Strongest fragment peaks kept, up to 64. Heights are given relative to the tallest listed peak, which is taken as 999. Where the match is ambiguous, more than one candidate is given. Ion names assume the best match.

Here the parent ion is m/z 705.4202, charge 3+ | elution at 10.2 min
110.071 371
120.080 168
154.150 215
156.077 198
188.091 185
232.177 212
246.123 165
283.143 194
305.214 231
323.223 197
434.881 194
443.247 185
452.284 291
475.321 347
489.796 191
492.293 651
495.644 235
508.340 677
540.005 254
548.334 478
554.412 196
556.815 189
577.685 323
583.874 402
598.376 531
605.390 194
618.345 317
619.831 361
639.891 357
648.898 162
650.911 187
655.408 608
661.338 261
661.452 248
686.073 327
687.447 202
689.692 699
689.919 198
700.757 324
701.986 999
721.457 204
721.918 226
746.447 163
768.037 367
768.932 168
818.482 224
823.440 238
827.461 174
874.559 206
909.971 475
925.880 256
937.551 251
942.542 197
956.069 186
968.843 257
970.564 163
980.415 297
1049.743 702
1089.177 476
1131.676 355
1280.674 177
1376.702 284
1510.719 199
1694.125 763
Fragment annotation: y2 508.340, y3 655.408, y4 818.482, y7 1131.676, b3^2+ 492.293, b5^2+ 598.376, b6^2+ 648.898, b6-H2O^2+ 639.891, b7-NH3^2+ 721.918, F immonium 120.080, tag ion 305.214
Peptide call: [TMTpro]-K[TMTpro]MDLVTYFGK[TMTpro]
P(correct): 95%
PTMs: a TMTpro tag on the N-terminus, a TMTpro tag on K1 and a TMTpro tag on K10
Elemental formula: C80[13C]21H163N15[15N]6O24S
Calculated monoisotopic mass: 2113.2427 Da
Precursor error: -1.9 ppm
Share of listed intensity explained: 21%
Bonds covered: 5 of 9
From protein: 2',3'-cyclic-nucleotide 3'-phosphodiesterase (CNP, P09543)
Location: 235-244
Neutral mass: 2113.239 Da
Cleavage: one end was not made by the enzyme

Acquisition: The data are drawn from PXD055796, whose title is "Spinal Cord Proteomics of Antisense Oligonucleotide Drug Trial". The sample was prepared from Homo sapiens. Sample conditions: run type: fraction series; material: spinal cord tissue; extract: high-pH reversed-phase peptide fraction; fraction: 43. Protein cleavage by trypsin. Note that the data were acquired on Orbitrap Astral with HCD fragmentation.